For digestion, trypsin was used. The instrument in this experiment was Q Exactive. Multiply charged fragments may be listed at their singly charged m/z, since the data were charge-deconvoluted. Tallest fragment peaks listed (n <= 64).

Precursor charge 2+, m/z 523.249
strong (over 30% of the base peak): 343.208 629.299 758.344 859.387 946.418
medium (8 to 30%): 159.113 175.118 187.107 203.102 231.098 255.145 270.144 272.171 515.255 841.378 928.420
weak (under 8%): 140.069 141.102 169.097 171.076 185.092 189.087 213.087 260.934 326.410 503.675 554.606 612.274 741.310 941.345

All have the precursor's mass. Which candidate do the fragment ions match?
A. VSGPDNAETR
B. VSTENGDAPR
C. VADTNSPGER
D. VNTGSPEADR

Option B.

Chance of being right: 0.99
Marked peaks: {"175.12": "y1", "272.17": "y2", "343.21": "y3", "515.26": "y5", "629.30": "y6", "758.34": "y7", "859.39": "y8", "946.42": "y9", "187.11": "b2", "255.15": "y2-NH3", "612.27": "y6-NH3", "741.31": "y7-NH3", "841.38": "y8-H2O", "169.10": "b2-H2O", "270.14": "b3-H2O", "159.11": "a2", "171.08": "internal ST-H2O", "189.09": "internal ST", "203.10": "internal TE-CO", "213.09": "internal TE-H2O", "231.10": "internal TE"}